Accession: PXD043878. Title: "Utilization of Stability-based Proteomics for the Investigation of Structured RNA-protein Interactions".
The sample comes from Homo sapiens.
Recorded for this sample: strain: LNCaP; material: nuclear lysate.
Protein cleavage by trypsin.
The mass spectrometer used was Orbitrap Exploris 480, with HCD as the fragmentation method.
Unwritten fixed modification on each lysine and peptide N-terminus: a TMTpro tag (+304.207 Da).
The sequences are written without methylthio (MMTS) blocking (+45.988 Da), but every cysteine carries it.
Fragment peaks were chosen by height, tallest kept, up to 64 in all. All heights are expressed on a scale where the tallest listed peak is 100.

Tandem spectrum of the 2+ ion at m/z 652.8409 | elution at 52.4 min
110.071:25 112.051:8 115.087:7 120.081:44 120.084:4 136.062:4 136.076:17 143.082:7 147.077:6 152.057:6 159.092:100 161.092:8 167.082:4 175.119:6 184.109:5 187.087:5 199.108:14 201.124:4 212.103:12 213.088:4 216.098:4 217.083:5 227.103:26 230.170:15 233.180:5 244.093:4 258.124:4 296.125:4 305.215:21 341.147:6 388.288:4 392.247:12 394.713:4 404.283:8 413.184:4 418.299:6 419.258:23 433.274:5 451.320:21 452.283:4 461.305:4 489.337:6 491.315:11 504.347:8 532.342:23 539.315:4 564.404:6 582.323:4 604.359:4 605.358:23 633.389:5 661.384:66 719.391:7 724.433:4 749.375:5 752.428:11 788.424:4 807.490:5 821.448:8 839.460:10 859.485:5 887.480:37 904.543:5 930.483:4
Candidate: NLEPEWAAA - 95%
Elemental formula: C53[13C]7H90N12[15N]2O18; Monoisotopic mass: 1303.6733 Da; Error: -4.6 ppm; Explained intensity: 41%; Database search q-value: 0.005; From protein: Protein disulfide-isomerase A6 (PDIA6, Q15084); Position in protein: 195-203; Observed mass: 1303.667 Da; Termini: one end was not made by the enzyme; Stretches of unproven order: P4-E5, W6-A7
Labelled peaks:
143.082,y2-18
159.092,imm. W
161.092,y2
305.215,intact tag
413.184,int. PEW
419.258,b1
504.347,a2
532.342,b2
633.389,a3
661.384,b3
859.485,a5
887.480,b5